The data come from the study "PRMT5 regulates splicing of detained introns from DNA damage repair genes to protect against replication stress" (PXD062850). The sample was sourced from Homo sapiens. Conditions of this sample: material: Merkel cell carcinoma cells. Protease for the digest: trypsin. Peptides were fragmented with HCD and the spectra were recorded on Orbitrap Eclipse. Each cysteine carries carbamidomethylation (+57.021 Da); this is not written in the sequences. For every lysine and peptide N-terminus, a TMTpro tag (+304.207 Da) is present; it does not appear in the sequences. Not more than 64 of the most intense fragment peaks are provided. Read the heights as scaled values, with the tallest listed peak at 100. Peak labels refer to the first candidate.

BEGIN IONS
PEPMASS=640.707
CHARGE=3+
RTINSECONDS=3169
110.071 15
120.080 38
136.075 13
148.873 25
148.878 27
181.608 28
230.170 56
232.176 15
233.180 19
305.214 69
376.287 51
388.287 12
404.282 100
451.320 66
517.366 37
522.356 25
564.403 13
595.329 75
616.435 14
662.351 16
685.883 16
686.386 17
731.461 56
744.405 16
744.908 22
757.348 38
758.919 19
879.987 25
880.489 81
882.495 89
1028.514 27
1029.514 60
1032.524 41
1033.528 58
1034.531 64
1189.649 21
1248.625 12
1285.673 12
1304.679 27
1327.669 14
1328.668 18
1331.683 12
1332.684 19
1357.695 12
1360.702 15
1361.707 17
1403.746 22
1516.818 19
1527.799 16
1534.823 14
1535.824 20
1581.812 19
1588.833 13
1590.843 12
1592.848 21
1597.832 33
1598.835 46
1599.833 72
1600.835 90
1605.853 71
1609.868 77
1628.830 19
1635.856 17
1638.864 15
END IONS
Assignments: nothing assigned
Possible identities: not identified